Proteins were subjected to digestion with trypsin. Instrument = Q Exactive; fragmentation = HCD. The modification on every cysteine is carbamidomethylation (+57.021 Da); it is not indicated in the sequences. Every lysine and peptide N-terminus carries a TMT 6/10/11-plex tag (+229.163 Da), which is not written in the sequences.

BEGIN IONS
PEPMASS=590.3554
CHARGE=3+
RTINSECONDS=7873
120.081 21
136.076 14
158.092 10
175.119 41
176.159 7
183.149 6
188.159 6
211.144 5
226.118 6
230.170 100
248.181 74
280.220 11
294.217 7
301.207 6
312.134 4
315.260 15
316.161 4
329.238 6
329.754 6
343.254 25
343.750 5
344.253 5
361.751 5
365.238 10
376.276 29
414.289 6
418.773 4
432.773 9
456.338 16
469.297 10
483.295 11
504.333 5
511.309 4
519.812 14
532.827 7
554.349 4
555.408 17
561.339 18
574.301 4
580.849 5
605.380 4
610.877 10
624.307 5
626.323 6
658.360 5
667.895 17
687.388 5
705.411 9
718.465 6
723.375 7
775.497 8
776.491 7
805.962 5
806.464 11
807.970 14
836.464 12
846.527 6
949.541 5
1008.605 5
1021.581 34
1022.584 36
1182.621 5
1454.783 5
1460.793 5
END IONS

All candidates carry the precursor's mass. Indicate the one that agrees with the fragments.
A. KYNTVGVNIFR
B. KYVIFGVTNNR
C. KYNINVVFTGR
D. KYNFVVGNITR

Pick A, KYNTVGVNIFR.

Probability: 99%
Fragment annotation: 230.170: tag ion; 175.119: y1+; 120.081: immonium F; 561.339: b6++; 667.895: b8++; 136.076: immonium Y; 483.295: b4++; 158.092: y1-NH3+; 610.877: b7++; 705.411: y6+; 432.773: b3++; 532.827: b5++; 294.217: b1++; 846.527: b3-H2O+; 1182.621: y10+